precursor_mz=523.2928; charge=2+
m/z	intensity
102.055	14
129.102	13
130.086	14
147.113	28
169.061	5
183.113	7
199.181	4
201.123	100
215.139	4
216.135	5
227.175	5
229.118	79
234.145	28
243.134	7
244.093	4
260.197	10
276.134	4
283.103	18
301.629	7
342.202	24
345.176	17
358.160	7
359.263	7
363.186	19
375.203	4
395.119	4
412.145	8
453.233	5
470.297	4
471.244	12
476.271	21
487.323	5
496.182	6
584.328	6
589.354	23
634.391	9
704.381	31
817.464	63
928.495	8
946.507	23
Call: VELDLLESK - 0.99
Modified residues: none | Calculated monoisotopic mass: 1044.5703 Da | Precursor error: +0.7 ppm | Explained intensity: 83% | Cleavages seen: 8 of 8 | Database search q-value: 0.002 | Observed mass: 1044.571 Da | Order taken from the database: none
Peak assignments:
102.055	14	imm. E
129.102	13	y1-H2O
130.086	14	y1-NH3
147.113	28	y1
169.061	5	?
183.113	7	?
199.181	4	int(LL-CO)
201.123	100	a2
215.139	4	int(EL-CO)
216.135	5	y2-H2O
227.175	5	int(LL)
229.118	79	b2
234.145	28	y2
243.134	7	int(EL)
244.093	4	?
260.197	10	?
276.134	4	?
283.103	18	?
301.629	7	?
342.202	24	b3
345.176	17	y3-H2O
358.160	7	int(ELD)
359.263	7	?
363.186	19	y3
375.203	4	?
395.119	4	?
412.145	8	?
453.233	5	?
470.297	4	?
471.244	12	int(ELDL)
476.271	21	y4
487.323	5	?
496.182	6	?
584.328	6	?
589.354	23	y5
634.391	9	?
704.381	31	y6
817.464	63	y7
928.495	8	y8-H2O
946.507	23	y8

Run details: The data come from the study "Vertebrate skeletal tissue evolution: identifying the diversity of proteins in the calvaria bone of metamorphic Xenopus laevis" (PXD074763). Sample species: Xenopus laevis. Recorded for this sample: material: calvaria bone (frontoparietal); time: stage NF60 (metamorphic tadpole). Enzymatic digestion was performed using trypsin. Note that the data were acquired on Q Exactive HF-X with HCD fragmentation.